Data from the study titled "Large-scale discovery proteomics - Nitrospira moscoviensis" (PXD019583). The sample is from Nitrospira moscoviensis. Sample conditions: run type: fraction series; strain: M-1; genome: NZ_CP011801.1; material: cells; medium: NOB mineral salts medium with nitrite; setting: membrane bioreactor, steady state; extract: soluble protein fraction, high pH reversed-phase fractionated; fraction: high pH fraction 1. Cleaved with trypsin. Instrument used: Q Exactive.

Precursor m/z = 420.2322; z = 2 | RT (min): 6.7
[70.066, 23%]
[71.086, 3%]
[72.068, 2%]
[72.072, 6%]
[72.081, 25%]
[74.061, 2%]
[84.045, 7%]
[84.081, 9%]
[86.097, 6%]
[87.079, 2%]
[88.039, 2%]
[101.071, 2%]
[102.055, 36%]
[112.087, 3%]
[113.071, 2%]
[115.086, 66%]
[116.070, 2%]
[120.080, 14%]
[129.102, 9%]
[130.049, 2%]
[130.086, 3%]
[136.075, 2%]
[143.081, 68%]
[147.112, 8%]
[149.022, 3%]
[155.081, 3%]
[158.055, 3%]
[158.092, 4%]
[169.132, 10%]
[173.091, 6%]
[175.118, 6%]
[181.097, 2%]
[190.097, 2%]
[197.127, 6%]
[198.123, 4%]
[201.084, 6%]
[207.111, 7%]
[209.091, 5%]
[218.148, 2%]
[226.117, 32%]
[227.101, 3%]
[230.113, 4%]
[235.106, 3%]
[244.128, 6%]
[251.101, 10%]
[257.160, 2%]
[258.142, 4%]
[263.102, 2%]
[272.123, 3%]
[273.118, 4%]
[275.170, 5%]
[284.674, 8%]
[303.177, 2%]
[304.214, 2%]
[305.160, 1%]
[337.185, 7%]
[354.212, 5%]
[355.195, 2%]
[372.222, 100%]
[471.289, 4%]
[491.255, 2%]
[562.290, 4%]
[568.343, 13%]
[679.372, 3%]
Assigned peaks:
* 147.112 = y1 +K
* 275.170 = y2 +Q
* 372.222 = y3 +P
* 471.289 = y4 +V
* 568.343 = y5 +P
* 284.674 = y5++
* 143.081 = b2 +AA
* 272.123 = b3 +E
* 129.102 = y1-H2O
* 130.086 = y1-NH3
* 257.160 = y2-H2O
* 258.142 = y2-NH3
* 354.212 = y3-H2O
* 355.195 = y3-NH3
* 679.372 = y6-H2O
* 115.086 = a2
* 244.128 = a3
* 169.132 = internal PV-CO
* 173.091 = internal AE-CO
* 197.127 = internal PV
* 198.123 = internal PQ-CO
* 201.084 = internal AE
* 209.091 = internal EP-H2O
* 226.117 = internal PQ
* 227.101 = internal EP
* 70.066 = imm P
* 72.081 = imm V
* 84.045 = imm E-H2O
* 84.081 = imm K-NH3
* 101.071 = imm Q
* 102.055 = imm E
Candidate: AAEPVPQK (confident, 99%)
PTMs: none; Precursor mass error: -6.0 ppm; Intensity explained: 80%; Bonds covered: 6 of 7; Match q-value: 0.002; Source protein: Histidine--tRNA ligase (hisS, A0A0K2GJW2); Organism: Nitrospira moscoviensis; Order taken from the database: none